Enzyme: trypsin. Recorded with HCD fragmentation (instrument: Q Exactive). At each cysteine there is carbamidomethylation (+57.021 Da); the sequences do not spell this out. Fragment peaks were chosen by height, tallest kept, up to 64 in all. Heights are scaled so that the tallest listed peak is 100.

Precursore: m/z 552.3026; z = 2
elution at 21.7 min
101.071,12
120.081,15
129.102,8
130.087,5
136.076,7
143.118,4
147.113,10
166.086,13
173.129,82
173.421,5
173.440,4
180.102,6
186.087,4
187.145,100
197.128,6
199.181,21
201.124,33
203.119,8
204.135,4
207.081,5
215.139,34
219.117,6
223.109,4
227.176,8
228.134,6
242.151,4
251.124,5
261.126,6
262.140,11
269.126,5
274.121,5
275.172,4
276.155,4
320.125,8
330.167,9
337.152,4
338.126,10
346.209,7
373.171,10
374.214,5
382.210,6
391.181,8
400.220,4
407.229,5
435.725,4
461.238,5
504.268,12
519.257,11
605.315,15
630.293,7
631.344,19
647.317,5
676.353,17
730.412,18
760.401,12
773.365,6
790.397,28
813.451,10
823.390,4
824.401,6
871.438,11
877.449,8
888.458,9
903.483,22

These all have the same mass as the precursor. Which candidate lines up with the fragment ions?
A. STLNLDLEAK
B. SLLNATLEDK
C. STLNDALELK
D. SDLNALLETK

Answer: B
b and y ions with a match: 1 for A, 9 for B, 1 for C and 1 for D.

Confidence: 99%
Marked peaks: 129.102 y_1-H2O, 130.087 y_1-NH3, 147.113 y_1, 173.129 a_2, 201.124 b_2, 262.140 y_2, 330.167 y_6-NH3++, 373.171 y_3-H2O, 391.181 y_3, 400.220 internal LNAT, 504.268 y_4, 605.315 y_5, 676.353 y_6, 773.365 y_7-NH3, 790.397 y_7, 903.483 y_8